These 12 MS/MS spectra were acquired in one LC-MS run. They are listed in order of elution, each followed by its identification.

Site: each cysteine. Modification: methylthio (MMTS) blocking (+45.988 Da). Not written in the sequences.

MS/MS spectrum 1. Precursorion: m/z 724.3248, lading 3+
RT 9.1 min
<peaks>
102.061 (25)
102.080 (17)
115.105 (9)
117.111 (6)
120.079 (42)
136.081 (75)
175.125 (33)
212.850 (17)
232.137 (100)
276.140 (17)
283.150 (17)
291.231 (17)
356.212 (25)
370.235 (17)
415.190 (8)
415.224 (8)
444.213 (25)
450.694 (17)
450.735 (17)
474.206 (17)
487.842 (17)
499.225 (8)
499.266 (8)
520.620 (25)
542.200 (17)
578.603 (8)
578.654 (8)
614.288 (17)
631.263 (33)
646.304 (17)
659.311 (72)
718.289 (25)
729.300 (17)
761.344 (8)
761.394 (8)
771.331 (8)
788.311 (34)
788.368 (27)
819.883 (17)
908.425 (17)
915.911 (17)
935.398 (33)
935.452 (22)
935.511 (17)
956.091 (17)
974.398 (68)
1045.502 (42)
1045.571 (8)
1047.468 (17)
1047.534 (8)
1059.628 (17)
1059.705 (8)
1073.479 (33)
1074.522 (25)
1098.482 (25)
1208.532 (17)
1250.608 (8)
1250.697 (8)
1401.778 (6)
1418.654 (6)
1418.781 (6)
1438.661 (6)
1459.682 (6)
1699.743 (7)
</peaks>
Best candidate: STEREDAQGVYFEGGTPDGR (probable)
Explained intensity: 39%; Observed mass: 2169.953 Da
Identified fragments:
<peaks>
102.061 (25) n/a
102.080 (17) n/a
115.105 (9) n/a
117.111 (6) n/a
120.079 (42) immonium F
136.081 (75) n/a
175.125 (33) y1
212.850 (17) n/a
232.137 (100) y2
276.140 (17) n/a
283.150 (17) n/a
291.231 (17) n/a
356.212 (25) n/a
370.235 (17) n/a
415.190 (8) internal-ERE
415.224 (8) n/a
444.213 (25) y4
450.694 (17) b8-NH3 2+
450.735 (17) n/a
474.206 (17) n/a
487.842 (17) n/a
499.225 (8) n/a
499.266 (8) n/a
520.620 (25) n/a
542.200 (17) n/a
578.603 (8) n/a
578.654 (8) n/a
614.288 (17) n/a
631.263 (33) n/a
646.304 (17) n/a
659.311 (72) y7
718.289 (25) b6
729.300 (17) n/a
761.344 (8) n/a
761.394 (8) n/a
771.331 (8) b7-H2O
788.311 (34) n/a
788.368 (27) y8
819.883 (17) n/a
908.425 (17) n/a
915.911 (17) n/a
935.398 (33) y9
935.452 (22) n/a
935.511 (17) n/a
956.091 (17) n/a
974.398 (68) b9
1045.502 (42) n/a
1045.571 (8) n/a
1047.468 (17) n/a
1047.534 (8) n/a
1059.628 (17) n/a
1059.705 (8) n/a
1073.479 (33) b10
1074.522 (25) n/a
1098.482 (25) y10
1208.532 (17) n/a
1250.608 (8) n/a
1250.697 (8) n/a
1401.778 (6) n/a
1418.654 (6) n/a
1418.781 (6) n/a
1438.661 (6) n/a
1459.682 (6) n/a
1699.743 (7) n/a
</peaks>

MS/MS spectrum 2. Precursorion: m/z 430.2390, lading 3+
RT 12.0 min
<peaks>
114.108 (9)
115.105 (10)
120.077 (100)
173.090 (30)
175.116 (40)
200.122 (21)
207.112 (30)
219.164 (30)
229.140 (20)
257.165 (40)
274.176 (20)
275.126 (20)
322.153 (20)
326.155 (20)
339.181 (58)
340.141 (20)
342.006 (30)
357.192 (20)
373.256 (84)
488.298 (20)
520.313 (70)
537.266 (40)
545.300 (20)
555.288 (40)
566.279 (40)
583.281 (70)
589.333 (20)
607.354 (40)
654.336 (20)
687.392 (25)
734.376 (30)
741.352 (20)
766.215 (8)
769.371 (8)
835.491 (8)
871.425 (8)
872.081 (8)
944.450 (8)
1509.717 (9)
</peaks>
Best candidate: EARPEVSFVVR (secure)
Explained intensity: 50%; Observed mass: 1287.695 Da
Identified fragments:
<peaks>
114.108 (9) n/a
115.105 (10) n/a
120.077 (100) n/a
173.090 (30) a2
175.116 (40) y1
200.122 (21) n/a
207.112 (30) n/a
219.164 (30) n/a
229.140 (20) n/a
257.165 (40) y2-NH3
274.176 (20) n/a
275.126 (20) n/a
322.153 (20) n/a
326.155 (20) n/a
339.181 (58) b3-H2O
340.141 (20) n/a
342.006 (30) n/a
357.192 (20) b3
373.256 (84) y3
488.298 (20) n/a
520.313 (70) y4
537.266 (40) n/a
545.300 (20) n/a
555.288 (40) a5
566.279 (40) b5-NH3
583.281 (70) b5
589.333 (20) y5-H2O
607.354 (40) y5
654.336 (20) n/a
687.392 (25) n/a
734.376 (30) n/a
741.352 (20) n/a
766.215 (8) n/a
769.371 (8) b7
835.491 (8) y7
871.425 (8) n/a
872.081 (8) n/a
944.450 (8) n/a
1509.717 (9) n/a
</peaks>

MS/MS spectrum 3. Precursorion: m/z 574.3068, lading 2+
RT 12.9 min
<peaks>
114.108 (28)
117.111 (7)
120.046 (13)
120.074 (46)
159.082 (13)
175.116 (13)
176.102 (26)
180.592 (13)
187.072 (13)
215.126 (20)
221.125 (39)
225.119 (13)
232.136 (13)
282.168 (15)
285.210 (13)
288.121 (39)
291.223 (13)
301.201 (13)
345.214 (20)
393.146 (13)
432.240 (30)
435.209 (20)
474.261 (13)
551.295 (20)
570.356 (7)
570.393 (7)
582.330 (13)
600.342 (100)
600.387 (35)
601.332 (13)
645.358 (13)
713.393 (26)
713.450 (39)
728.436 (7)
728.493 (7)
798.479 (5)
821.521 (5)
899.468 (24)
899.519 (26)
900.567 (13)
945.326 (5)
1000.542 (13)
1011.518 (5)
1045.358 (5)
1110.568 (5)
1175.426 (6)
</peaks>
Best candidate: FTGEIPASIGR (secure)
Explained intensity: 41%; Observed mass: 1146.599 Da
Identified fragments:
<peaks>
114.108 (28) n/a
117.111 (7) n/a
120.046 (13) n/a
120.074 (46) n/a
159.082 (13) n/a
175.116 (13) y1
176.102 (26) n/a
180.592 (13) n/a
187.072 (13) n/a
215.126 (20) n/a
221.125 (39) a2
225.119 (13) n/a
232.136 (13) y2
282.168 (15) n/a
285.210 (13) n/a
288.121 (39) b3-H2O
291.223 (13) n/a
301.201 (13) n/a
345.214 (20) y3
393.146 (13) n/a
432.240 (30) y4
435.209 (20) n/a
474.261 (13) n/a
551.295 (20) n/a
570.356 (7) n/a
570.393 (7) n/a
582.330 (13) y6-H2O
600.342 (100) y6
600.387 (35) n/a
601.332 (13) n/a
645.358 (13) n/a
713.393 (26) n/a
713.450 (39) y7
728.436 (7) n/a
728.493 (7) n/a
798.479 (5) n/a
821.521 (5) n/a
899.468 (24) n/a
899.519 (26) y9
900.567 (13) n/a
945.326 (5) n/a
1000.542 (13) y10
1011.518 (5) n/a
1045.358 (5) n/a
1110.568 (5) n/a
1175.426 (6) n/a
</peaks>

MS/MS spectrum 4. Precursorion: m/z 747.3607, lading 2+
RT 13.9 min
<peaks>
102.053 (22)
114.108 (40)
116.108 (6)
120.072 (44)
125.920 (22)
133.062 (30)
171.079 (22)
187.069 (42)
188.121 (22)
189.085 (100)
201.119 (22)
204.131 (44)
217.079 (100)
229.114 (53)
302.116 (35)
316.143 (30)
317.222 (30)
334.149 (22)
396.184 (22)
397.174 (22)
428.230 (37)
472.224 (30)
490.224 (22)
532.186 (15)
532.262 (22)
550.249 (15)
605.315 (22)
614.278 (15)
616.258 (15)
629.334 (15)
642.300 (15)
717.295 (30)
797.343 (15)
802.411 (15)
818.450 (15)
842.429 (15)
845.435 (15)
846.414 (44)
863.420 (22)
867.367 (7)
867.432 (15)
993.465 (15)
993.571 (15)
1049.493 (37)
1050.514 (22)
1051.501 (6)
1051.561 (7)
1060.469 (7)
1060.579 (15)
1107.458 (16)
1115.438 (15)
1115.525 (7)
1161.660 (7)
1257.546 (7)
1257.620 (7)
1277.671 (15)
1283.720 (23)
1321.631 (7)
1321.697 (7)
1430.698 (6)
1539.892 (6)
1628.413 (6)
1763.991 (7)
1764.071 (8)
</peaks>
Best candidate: SEVEGFVGEDQLGK (probable)
Explained intensity: 32%; Observed mass: 1492.707 Da
Identified fragments:
<peaks>
102.053 (22) immonium E
114.108 (40) n/a
116.108 (6) n/a
120.072 (44) n/a
125.920 (22) n/a
133.062 (30) n/a
171.079 (22) n/a
187.069 (42) n/a
188.121 (22) n/a
189.085 (100) a2
201.119 (22) n/a
204.131 (44) y2
217.079 (100) b2
229.114 (53) n/a
302.116 (35) n/a
316.143 (30) b3
317.222 (30) y3
334.149 (22) n/a
396.184 (22) n/a
397.174 (22) n/a
428.230 (37) y4-NH3
472.224 (30) n/a
490.224 (22) n/a
532.186 (15) n/a
532.262 (22) n/a
550.249 (15) n/a
605.315 (22) n/a
614.278 (15) n/a
616.258 (15) n/a
629.334 (15) n/a
642.300 (15) n/a
717.295 (30) n/a
797.343 (15) n/a
802.411 (15) n/a
818.450 (15) n/a
842.429 (15) n/a
845.435 (15) y8
846.414 (44) n/a
863.420 (22) n/a
867.367 (7) n/a
867.432 (15) n/a
993.465 (15) n/a
993.571 (15) n/a
1049.493 (37) y10
1050.514 (22) y10 isotope
1051.501 (6) y10 2nd isotope
1051.561 (7) n/a
1060.469 (7) n/a
1060.579 (15) n/a
1107.458 (16) n/a
1115.438 (15) n/a
1115.525 (7) n/a
1161.660 (7) n/a
1257.546 (7) n/a
1257.620 (7) n/a
1277.671 (15) y12
1283.720 (23) n/a
1321.631 (7) n/a
1321.697 (7) n/a
1430.698 (6) n/a
1539.892 (6) n/a
1628.413 (6) n/a
1763.991 (7) n/a
1764.071 (8) n/a
</peaks>

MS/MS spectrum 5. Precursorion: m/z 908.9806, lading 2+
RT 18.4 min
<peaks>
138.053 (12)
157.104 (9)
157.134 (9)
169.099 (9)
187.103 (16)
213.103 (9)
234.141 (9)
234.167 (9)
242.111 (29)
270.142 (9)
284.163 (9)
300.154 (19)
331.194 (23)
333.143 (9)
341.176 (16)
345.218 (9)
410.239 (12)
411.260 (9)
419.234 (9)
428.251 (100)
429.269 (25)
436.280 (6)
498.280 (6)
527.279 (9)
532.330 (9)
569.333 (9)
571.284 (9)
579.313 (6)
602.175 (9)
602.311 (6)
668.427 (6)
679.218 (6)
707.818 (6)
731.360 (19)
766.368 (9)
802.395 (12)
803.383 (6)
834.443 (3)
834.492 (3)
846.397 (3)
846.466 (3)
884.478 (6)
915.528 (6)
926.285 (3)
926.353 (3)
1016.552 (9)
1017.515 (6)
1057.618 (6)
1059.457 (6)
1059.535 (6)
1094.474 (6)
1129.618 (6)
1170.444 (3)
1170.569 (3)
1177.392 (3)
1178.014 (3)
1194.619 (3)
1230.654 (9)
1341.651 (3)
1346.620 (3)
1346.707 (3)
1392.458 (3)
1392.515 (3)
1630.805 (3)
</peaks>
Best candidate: VSTAIDTITLAESSPPSK (secure)
Explained intensity: 50%; Observed mass: 1815.947 Da
Identified fragments:
<peaks>
138.053 (12) n/a
157.104 (9) n/a
157.134 (9) n/a
169.099 (9) b2-H2O
187.103 (16) b2
213.103 (9) n/a
234.141 (9) y2
234.167 (9) n/a
242.111 (29) n/a
270.142 (9) b3-H2O
284.163 (9) n/a
300.154 (19) internal-AID
331.194 (23) y3
333.143 (9) n/a
341.176 (16) b4-H2O
345.218 (9) n/a
410.239 (12) y4-H2O
411.260 (9) n/a
419.234 (9) n/a
428.251 (100) y4
429.269 (25) internal-TITL
436.280 (6) n/a
498.280 (6) n/a
527.279 (9) n/a
532.330 (9) n/a
569.333 (9) n/a
571.284 (9) n/a
579.313 (6) n/a
602.175 (9) n/a
602.311 (6) y6
668.427 (6) n/a
679.218 (6) n/a
707.818 (6) n/a
731.360 (19) y7
766.368 (9) n/a
802.395 (12) y8
803.383 (6) n/a
834.443 (3) n/a
834.492 (3) n/a
846.397 (3) n/a
846.466 (3) n/a
884.478 (6) b9-H2O
915.528 (6) n/a
926.285 (3) n/a
926.353 (3) n/a
1016.552 (9) y10
1017.515 (6) n/a
1057.618 (6) n/a
1059.457 (6) n/a
1059.535 (6) n/a
1094.474 (6) n/a
1129.618 (6) y11
1170.444 (3) n/a
1170.569 (3) n/a
1177.392 (3) n/a
1178.014 (3) n/a
1194.619 (3) n/a
1230.654 (9) y12
1341.651 (3) n/a
1346.620 (3) n/a
1346.707 (3) n/a
1392.458 (3) n/a
1392.515 (3) n/a
1630.805 (3) y16
</peaks>

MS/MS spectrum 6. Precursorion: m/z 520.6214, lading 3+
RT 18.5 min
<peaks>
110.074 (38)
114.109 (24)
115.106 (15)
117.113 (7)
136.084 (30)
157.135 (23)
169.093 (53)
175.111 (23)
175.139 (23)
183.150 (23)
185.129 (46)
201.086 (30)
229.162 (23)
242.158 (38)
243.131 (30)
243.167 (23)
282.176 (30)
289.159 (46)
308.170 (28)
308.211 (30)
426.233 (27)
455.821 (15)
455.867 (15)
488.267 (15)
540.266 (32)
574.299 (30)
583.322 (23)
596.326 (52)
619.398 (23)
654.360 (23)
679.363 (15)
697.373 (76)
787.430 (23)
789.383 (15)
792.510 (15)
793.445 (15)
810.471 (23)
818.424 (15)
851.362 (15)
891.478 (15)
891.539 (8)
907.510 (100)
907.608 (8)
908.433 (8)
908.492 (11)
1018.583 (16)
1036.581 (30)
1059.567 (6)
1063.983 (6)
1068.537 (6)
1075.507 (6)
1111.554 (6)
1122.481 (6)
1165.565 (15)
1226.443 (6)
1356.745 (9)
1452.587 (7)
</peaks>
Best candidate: LPAIEEPLTGLHGGR (secure)
Explained intensity: 44%; Observed mass: 1558.842 Da
Identified fragments:
<peaks>
110.074 (38) n/a
114.109 (24) n/a
115.106 (15) n/a
117.113 (7) n/a
136.084 (30) n/a
157.135 (23) n/a
169.093 (53) n/a
175.111 (23) n/a
175.139 (23) n/a
183.150 (23) a2
185.129 (46) n/a
201.086 (30) n/a
229.162 (23) n/a
242.158 (38) n/a
243.131 (30) n/a
243.167 (23) n/a
282.176 (30) b3
289.159 (46) y3
308.170 (28) internal-GLH
308.211 (30) n/a
426.233 (27) y4
455.821 (15) n/a
455.867 (15) n/a
488.267 (15) n/a
540.266 (32) internal-PAIEE
574.299 (30) y11-H2O 2+
583.322 (23) y11 2+
596.326 (52) y6
619.398 (23) n/a
654.360 (23) n/a
679.363 (15) y7-H2O
697.373 (76) y7
787.430 (23) n/a
789.383 (15) n/a
792.510 (15) n/a
793.445 (15) y8-NH3
810.471 (23) y8
818.424 (15) n/a
851.362 (15) n/a
891.478 (15) n/a
891.539 (8) n/a
907.510 (100) y9
907.608 (8) n/a
908.433 (8) n/a
908.492 (11) n/a
1018.583 (16) y10-H2O
1036.581 (30) y10
1059.567 (6) n/a
1063.983 (6) n/a
1068.537 (6) n/a
1075.507 (6) n/a
1111.554 (6) n/a
1122.481 (6) n/a
1165.565 (15) y11
1226.443 (6) n/a
1356.745 (9) n/a
1452.587 (7) n/a
</peaks>

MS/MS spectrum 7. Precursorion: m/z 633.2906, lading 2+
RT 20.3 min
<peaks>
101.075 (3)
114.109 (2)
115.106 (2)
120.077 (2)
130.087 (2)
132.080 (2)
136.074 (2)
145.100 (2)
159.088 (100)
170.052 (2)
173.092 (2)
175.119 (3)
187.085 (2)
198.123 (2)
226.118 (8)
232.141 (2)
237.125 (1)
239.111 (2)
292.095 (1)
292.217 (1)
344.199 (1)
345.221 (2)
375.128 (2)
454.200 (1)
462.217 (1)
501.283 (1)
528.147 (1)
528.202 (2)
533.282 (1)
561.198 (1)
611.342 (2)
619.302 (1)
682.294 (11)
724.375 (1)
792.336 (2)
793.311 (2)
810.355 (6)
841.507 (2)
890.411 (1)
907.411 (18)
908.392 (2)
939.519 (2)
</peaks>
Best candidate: TAWPQCSTIGR (secure)
Explained intensity: 26%; Observed mass: 1264.567 Da
Identified fragments:
<peaks>
101.075 (3) n/a
114.109 (2) n/a
115.106 (2) n/a
120.077 (2) n/a
130.087 (2) n/a
132.080 (2) n/a
136.074 (2) n/a
145.100 (2) a2
159.088 (100) n/a
170.052 (2) n/a
173.092 (2) b2
175.119 (3) y1
187.085 (2) n/a
198.123 (2) n/a
226.118 (8) n/a
232.141 (2) y2
237.125 (1) n/a
239.111 (2) n/a
292.095 (1) n/a
292.217 (1) n/a
344.199 (1) n/a
345.221 (2) y3
375.128 (2) n/a
454.200 (1) y8 2+
462.217 (1) n/a
501.283 (1) n/a
528.147 (1) n/a
528.202 (2) n/a
533.282 (1) n/a
561.198 (1) internal-WPQC
611.342 (2) n/a
619.302 (1) n/a
682.294 (11) y6
724.375 (1) n/a
792.336 (2) y7-H2O
793.311 (2) y7-NH3
810.355 (6) y7
841.507 (2) n/a
890.411 (1) y8-NH3
907.411 (18) y8
908.392 (2) n/a
939.519 (2) n/a
</peaks>

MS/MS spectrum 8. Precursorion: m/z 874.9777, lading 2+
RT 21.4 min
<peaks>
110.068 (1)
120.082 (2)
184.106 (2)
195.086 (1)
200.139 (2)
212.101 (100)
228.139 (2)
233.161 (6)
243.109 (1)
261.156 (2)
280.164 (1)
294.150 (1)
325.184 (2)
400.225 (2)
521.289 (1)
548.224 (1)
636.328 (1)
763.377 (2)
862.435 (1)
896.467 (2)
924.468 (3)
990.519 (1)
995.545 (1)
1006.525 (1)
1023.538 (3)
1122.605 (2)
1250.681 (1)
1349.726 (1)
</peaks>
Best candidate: IFVNQQGHVVQVPNIG (probable)
Explained intensity: 18%; Observed mass: 1747.941 Da
Identified fragments:
<peaks>
110.068 (1) n/a
120.082 (2) immonium F
184.106 (2) n/a
195.086 (1) n/a
200.139 (2) n/a
212.101 (100) n/a
228.139 (2) n/a
233.161 (6) a2
243.109 (1) n/a
261.156 (2) b2
280.164 (1) n/a
294.150 (1) n/a
325.184 (2) n/a
400.225 (2) y4
521.289 (1) n/a
548.224 (1) n/a
636.328 (1) n/a
763.377 (2) n/a
862.435 (1) n/a
896.467 (2) a8
924.468 (3) b8
990.519 (1) n/a
995.545 (1) a9
1006.525 (1) b9-NH3
1023.538 (3) b9
1122.605 (2) b10
1250.681 (1) b11
1349.726 (1) b12
</peaks>

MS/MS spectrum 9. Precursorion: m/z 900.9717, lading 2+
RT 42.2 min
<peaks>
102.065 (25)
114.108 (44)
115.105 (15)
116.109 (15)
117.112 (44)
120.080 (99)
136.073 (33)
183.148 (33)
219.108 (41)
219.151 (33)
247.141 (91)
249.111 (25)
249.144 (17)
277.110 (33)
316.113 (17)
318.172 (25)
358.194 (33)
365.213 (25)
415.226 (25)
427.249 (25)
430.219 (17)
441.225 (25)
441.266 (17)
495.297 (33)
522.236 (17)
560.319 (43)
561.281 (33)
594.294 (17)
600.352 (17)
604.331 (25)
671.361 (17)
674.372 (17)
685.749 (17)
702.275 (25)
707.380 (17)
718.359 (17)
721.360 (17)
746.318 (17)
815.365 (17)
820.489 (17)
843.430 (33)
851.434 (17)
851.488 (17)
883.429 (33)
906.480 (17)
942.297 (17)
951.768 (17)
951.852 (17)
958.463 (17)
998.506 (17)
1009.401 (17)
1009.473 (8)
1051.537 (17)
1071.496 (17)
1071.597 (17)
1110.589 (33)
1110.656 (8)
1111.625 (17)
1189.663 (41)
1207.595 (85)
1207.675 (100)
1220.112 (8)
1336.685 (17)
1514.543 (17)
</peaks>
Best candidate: FVAFEPPLGPWQSAVR (probable)
Explained intensity: 38%; Observed mass: 1799.929 Da
Identified fragments:
<peaks>
102.065 (25) n/a
114.108 (44) n/a
115.105 (15) n/a
116.109 (15) n/a
117.112 (44) n/a
120.080 (99) immonium F
136.073 (33) n/a
183.148 (33) n/a
219.108 (41) n/a
219.151 (33) a2
247.141 (91) b2
249.111 (25) n/a
249.144 (17) n/a
277.110 (33) n/a
316.113 (17) n/a
318.172 (25) b3
358.194 (33) n/a
365.213 (25) internal-PPLG
415.226 (25) y4-NH3
427.249 (25) n/a
430.219 (17) n/a
441.225 (25) n/a
441.266 (17) n/a
495.297 (33) n/a
522.236 (17) n/a
560.319 (43) y5
561.281 (33) n/a
594.294 (17) b5
600.352 (17) n/a
604.331 (25) y11 2+
671.361 (17) n/a
674.372 (17) n/a
685.749 (17) n/a
702.275 (25) n/a
707.380 (17) n/a
718.359 (17) n/a
721.360 (17) n/a
746.318 (17) n/a
815.365 (17) n/a
820.489 (17) n/a
843.430 (33) y7
851.434 (17) n/a
851.488 (17) n/a
883.429 (33) y8-NH3
906.480 (17) n/a
942.297 (17) n/a
951.768 (17) n/a
951.852 (17) n/a
958.463 (17) b9
998.506 (17) n/a
1009.401 (17) n/a
1009.473 (8) n/a
1051.537 (17) n/a
1071.496 (17) n/a
1071.597 (17) n/a
1110.589 (33) y10
1110.656 (8) n/a
1111.625 (17) n/a
1189.663 (41) y11-H2O
1207.595 (85) n/a
1207.675 (100) y11
1220.112 (8) n/a
1336.685 (17) y12
1514.543 (17) n/a
</peaks>

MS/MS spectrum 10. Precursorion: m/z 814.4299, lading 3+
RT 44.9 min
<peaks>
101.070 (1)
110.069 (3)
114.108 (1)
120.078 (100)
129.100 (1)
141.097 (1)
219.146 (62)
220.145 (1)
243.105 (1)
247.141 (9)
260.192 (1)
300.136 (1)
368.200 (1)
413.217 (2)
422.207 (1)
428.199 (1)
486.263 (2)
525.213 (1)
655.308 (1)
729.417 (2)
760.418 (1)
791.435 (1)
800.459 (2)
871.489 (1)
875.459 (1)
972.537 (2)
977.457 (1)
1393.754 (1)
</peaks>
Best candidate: FVFPAMQNIHNAVTAAGLGNQIK (probable)
Explained intensity: 92%; Observed mass: 2440.268 Da
Identified fragments:
<peaks>
101.070 (1) immonium Q
110.069 (3) immonium H
114.108 (1) n/a
120.078 (100) immonium F
129.100 (1) y1-H2O
141.097 (1) n/a
219.146 (62) a2
220.145 (1) a2 isotope
243.105 (1) internal-QN
247.141 (9) b2
260.192 (1) y2
300.136 (1) internal-PAM
368.200 (1) n/a
413.217 (2) n/a
422.207 (1) internal-HNAV
428.199 (1) n/a
486.263 (2) n/a
525.213 (1) n/a
655.308 (1) internal-PAMQNI
729.417 (2) y7
760.418 (1) n/a
791.435 (1) n/a
800.459 (2) y8
871.489 (1) y9
875.459 (1) n/a
972.537 (2) y10
977.457 (1) n/a
1393.754 (1) n/a
</peaks>

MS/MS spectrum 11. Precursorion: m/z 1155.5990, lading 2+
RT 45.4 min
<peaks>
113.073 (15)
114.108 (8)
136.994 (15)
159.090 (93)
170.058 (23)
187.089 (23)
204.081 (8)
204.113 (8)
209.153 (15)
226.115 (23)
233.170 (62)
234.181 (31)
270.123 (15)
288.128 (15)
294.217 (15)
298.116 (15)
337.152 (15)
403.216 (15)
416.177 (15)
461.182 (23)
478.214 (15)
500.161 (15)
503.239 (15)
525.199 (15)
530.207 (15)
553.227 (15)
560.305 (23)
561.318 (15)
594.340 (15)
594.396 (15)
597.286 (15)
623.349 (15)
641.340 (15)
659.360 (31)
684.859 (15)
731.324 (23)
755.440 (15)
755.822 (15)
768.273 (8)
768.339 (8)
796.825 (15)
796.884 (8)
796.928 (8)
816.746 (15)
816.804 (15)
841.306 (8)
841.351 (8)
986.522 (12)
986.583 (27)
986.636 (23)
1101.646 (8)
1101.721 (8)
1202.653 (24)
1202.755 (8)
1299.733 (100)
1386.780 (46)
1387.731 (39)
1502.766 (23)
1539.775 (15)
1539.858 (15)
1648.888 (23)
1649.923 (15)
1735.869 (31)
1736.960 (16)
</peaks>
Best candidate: FIWQSFDSPTDTLLVGQSLR (probable)
Explained intensity: 41%; Observed mass: 2309.183 Da
Identified fragments:
<peaks>
113.073 (15) n/a
114.108 (8) n/a
136.994 (15) n/a
159.090 (93) immonium W
170.058 (23) n/a
187.089 (23) n/a
204.081 (8) n/a
204.113 (8) n/a
209.153 (15) n/a
226.115 (23) n/a
233.170 (62) a2
234.181 (31) n/a
270.123 (15) n/a
288.128 (15) n/a
294.217 (15) n/a
298.116 (15) n/a
337.152 (15) n/a
403.216 (15) n/a
416.177 (15) n/a
461.182 (23) n/a
478.214 (15) n/a
500.161 (15) n/a
503.239 (15) n/a
525.199 (15) n/a
530.207 (15) n/a
553.227 (15) n/a
560.305 (23) y5
561.318 (15) y5 isotope
594.340 (15) n/a
594.396 (15) n/a
597.286 (15) n/a
623.349 (15) n/a
641.340 (15) y12-H2O 2+
659.360 (31) y6
684.859 (15) y13-H2O 2+
731.324 (23) n/a
755.440 (15) y7-NH3
755.822 (15) n/a
768.273 (8) n/a
768.339 (8) n/a
796.825 (15) n/a
796.884 (8) n/a
796.928 (8) n/a
816.746 (15) n/a
816.804 (15) n/a
841.306 (8) n/a
841.351 (8) n/a
986.522 (12) n/a
986.583 (27) y9
986.636 (23) n/a
1101.646 (8) y10
1101.721 (8) n/a
1202.653 (24) y11
1202.755 (8) n/a
1299.733 (100) y12
1386.780 (46) y13
1387.731 (39) n/a
1502.766 (23) n/a
1539.775 (15) n/a
1539.858 (15) n/a
1648.888 (23) y15
1649.923 (15) n/a
1735.869 (31) y16
1736.960 (16) n/a
</peaks>

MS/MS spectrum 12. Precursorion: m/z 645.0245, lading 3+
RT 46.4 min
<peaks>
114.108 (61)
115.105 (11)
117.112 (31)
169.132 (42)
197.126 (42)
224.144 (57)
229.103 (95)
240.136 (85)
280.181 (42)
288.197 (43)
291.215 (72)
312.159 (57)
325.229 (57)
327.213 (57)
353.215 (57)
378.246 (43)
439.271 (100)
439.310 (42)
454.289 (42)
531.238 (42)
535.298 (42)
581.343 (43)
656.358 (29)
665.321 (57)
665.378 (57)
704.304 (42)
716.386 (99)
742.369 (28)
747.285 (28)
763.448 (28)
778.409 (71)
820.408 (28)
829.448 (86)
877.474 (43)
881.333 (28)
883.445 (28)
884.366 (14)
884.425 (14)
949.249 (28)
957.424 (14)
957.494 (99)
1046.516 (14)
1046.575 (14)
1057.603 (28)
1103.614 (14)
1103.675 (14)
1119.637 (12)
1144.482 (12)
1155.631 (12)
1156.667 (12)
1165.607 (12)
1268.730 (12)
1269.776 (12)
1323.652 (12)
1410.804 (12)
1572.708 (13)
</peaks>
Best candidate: GGPVDPAALVVQLAPMEIR (probable)
Explained intensity: 33%; Observed mass: 1932.052 Da
Identified fragments:
<peaks>
114.108 (61) n/a
115.105 (11) n/a
117.112 (31) n/a
169.132 (42) n/a
197.126 (42) n/a
224.144 (57) n/a
229.103 (95) n/a
240.136 (85) internal-PAA
280.181 (42) n/a
288.197 (43) y2
291.215 (72) n/a
312.159 (57) n/a
325.229 (57) n/a
327.213 (57) n/a
353.215 (57) internal-PAAL
378.246 (43) n/a
439.271 (100) n/a
439.310 (42) n/a
454.289 (42) n/a
531.238 (42) y4-NH3
535.298 (42) n/a
581.343 (43) n/a
656.358 (29) n/a
665.321 (57) b8
665.378 (57) n/a
704.304 (42) n/a
716.386 (99) y6
742.369 (28) n/a
747.285 (28) n/a
763.448 (28) n/a
778.409 (71) b9
820.408 (28) n/a
829.448 (86) y7
877.474 (43) b10
881.333 (28) n/a
883.445 (28) n/a
884.366 (14) n/a
884.425 (14) n/a
949.249 (28) n/a
957.424 (14) n/a
957.494 (99) y8
1046.516 (14) n/a
1046.575 (14) n/a
1057.603 (28) n/a
1103.614 (14) n/a
1103.675 (14) n/a
1119.637 (12) n/a
1144.482 (12) n/a
1155.631 (12) y10
1156.667 (12) n/a
1165.607 (12) n/a
1268.730 (12) y11
1269.776 (12) n/a
1323.652 (12) n/a
1410.804 (12) y13
1572.708 (13) n/a
</peaks>

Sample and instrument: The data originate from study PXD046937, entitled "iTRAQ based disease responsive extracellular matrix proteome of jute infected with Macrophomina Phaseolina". This sample is of Corchorus olitorius origin. The study asks how the extracellular matrix (cell wall) proteome of jute seedlings changes over time after infection with the stem rot fungus Macrophomina phaseolina. An uninfected control and samples taken at 24, 48 and 96 hours post infection were labelled with iTRAQ 4-plex, pooled, split by SCX into eight fractions and analysed by LC-MS/MS, with four biological replicates described. Recorded for this sample: run type: fraction series; material: seedling extracellular matrix; extract: CaCl2-extracted cell wall proteins; itraq mix: uninfected control (114), Macrophomina phaseolina infected 24 h (115), 48 h (116), 96 h (117); fraction: SCX fraction 8. Digestion enzyme: trypsin. Instrument of acquisition: TripleTOF 6600.